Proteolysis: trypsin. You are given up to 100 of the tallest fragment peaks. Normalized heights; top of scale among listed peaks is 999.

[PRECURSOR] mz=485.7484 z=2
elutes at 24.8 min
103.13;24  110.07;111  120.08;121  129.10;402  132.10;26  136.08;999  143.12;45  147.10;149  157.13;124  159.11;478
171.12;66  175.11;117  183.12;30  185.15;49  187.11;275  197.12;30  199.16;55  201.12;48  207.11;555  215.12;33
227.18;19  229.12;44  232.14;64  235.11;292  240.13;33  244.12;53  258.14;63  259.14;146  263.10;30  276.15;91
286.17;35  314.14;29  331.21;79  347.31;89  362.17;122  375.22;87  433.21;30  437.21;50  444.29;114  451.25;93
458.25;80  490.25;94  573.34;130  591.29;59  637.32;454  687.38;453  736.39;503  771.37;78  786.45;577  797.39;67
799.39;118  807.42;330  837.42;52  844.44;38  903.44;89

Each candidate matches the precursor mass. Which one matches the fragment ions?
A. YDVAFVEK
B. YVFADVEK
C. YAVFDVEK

C (YAVFDVEK). The matched b and y ions number 3 for A, 4 for B and 7 for C.

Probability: 0.99
Peak identities:
y2	276.15
y3	375.22
y4	490.25
y5	637.32
y6	736.39
y7	807.42
b2	235.11
y2-H2O	258.14
a2	207.11
internal VE-CO	201.12
internal VE	229.12
internal FD	263.10
internal VFD	362.17
imm(F)	120.08
imm(Y)	136.08